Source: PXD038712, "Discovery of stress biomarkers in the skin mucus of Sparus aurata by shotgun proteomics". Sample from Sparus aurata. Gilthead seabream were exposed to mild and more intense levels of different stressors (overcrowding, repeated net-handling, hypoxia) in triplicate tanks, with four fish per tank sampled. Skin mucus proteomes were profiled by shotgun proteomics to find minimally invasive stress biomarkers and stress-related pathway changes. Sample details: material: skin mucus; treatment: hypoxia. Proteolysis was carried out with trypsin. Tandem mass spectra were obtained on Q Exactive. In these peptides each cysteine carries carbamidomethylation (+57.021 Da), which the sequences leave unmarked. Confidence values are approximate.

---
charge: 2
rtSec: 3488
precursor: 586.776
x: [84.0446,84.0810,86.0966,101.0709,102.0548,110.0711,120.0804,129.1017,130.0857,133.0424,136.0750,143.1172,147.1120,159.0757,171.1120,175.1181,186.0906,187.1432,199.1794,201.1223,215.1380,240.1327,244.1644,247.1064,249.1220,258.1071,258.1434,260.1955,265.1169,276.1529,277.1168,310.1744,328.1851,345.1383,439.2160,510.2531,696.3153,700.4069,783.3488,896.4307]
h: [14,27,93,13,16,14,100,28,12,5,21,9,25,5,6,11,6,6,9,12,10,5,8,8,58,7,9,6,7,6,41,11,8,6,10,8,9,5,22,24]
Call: FELSGEAYEK
Match confidence: 99%
PTMs: none
Formula: C53H77N11O19
Bond coverage: 7 of 9
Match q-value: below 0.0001
Protein match: Tubulin folding cofactor B (TBCB, A0A671VWR8)
Species: Sparus aurata
Order not fixed by the main ion series: F1-E2, G5-E6
Fragment annotation:
147.1120  y(1)
276.1529  y(2)
439.2160  y(3)
510.2531  y(4)
696.3153  y(6)
783.3488  y(7)
896.4307  y(8)
277.1168  b(2)
129.1017  y(1)-H2O
130.0857  y(1)-NH3
258.1434  y(2)-H2O
249.1220  a(2)
201.1223  int(LS)
258.1071  int(GEA)
345.1383  int(SGEA)
84.0446  immonium E-H2O
84.0810  immonium K-NH3
86.0966  immonium L/I
102.0548  immonium E
120.0804  immonium F
136.0750  immonium Y